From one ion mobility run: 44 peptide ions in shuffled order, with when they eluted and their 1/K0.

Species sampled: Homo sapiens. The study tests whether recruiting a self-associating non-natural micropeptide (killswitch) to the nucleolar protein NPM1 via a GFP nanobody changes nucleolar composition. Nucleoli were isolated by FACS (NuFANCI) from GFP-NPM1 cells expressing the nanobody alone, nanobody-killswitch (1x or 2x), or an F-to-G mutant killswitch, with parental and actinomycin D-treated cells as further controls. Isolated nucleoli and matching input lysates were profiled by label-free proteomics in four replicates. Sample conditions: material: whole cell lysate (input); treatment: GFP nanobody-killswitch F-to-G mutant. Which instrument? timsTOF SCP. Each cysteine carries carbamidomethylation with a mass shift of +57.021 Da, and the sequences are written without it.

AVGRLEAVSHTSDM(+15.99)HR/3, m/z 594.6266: 15.8 min, 1/K0 0.879
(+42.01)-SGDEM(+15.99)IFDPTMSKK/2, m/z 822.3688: 32.8 min, 1/K0 1.091
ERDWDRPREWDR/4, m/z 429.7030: 18.7 min, 1/K0 0.740
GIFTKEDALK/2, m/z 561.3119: 24.6 min, 1/K0 0.895
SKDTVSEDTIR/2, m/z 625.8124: 13.7 min, 1/K0 0.940
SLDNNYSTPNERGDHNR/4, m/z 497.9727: 12.9 min, 1/K0 0.785
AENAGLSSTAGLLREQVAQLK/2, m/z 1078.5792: 42.7 min, 1/K0 1.357
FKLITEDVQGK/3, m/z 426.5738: 28.9 min, 1/K0 0.757
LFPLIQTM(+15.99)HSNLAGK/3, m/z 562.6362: 37.9 min, 1/K0 0.791
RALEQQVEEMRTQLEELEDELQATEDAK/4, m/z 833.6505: 58.3 min, 1/K0 1.023
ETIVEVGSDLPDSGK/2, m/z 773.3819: 33.1 min, 1/K0 1.022
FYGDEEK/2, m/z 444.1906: 13.7 min, 1/K0 0.815
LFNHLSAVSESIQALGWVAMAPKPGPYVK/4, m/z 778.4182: 58.0 min, 1/K0 1.053
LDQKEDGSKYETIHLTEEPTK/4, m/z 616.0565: 23.3 min, 1/K0 0.941
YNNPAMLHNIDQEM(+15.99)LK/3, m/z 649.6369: 37.2 min, 1/K0 0.862
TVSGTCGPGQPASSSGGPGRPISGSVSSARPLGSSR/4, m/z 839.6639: 23.4 min, 1/K0 1.063
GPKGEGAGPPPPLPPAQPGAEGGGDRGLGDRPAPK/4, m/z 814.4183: 24.2 min, 1/K0 1.084
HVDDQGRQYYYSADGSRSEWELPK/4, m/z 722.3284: 30.1 min, 1/K0 0.996
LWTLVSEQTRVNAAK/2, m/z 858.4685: 34.3 min, 1/K0 1.139
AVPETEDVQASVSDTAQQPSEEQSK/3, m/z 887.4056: 25.6 min, 1/K0 0.997
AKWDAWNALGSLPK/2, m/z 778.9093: 44.3 min, 1/K0 1.063
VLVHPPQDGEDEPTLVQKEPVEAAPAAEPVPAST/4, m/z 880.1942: 37.4 min, 1/K0 1.102
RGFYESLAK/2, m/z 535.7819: 22.2 min, 1/K0 0.875
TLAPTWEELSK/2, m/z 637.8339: 37.0 min, 1/K0 0.933
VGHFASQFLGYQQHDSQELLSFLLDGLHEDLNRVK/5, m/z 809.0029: 61.9 min, 1/K0 1.017
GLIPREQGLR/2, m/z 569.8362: 23.8 min, 1/K0 0.914
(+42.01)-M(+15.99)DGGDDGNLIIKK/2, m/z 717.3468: 24.5 min, 1/K0 1.015
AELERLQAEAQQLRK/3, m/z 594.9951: 29.2 min, 1/K0 0.857
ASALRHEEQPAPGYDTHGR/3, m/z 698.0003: 12.8 min, 1/K0 0.910
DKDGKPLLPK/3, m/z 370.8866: 15.0 min, 1/K0 0.752
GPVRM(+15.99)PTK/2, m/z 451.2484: 14.1 min, 1/K0 0.781
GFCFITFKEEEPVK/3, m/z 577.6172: 41.8 min, 1/K0 0.828
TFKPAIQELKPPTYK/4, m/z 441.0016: 32.1 min, 1/K0 0.798
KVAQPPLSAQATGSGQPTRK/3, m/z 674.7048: 15.8 min, 1/K0 0.986
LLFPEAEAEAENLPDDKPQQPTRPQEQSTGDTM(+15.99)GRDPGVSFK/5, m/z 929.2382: 38.4 min, 1/K0 1.135
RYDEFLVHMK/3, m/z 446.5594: 29.8 min, 1/K0 0.749
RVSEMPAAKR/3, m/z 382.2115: 11.2 min, 1/K0 0.718
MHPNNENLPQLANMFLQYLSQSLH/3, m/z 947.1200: 64.0 min, 1/K0 1.058
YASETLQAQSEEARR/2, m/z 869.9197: 16.0 min, 1/K0 1.119
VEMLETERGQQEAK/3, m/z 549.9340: 17.2 min, 1/K0 0.813
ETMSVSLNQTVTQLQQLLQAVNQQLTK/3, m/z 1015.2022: 64.5 min, 1/K0 1.072
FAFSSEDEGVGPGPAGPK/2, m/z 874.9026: 32.4 min, 1/K0 1.076
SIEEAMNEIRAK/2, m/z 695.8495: 29.9 min, 1/K0 1.025
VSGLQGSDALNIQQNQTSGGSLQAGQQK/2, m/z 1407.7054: 31.3 min, 1/K0 1.378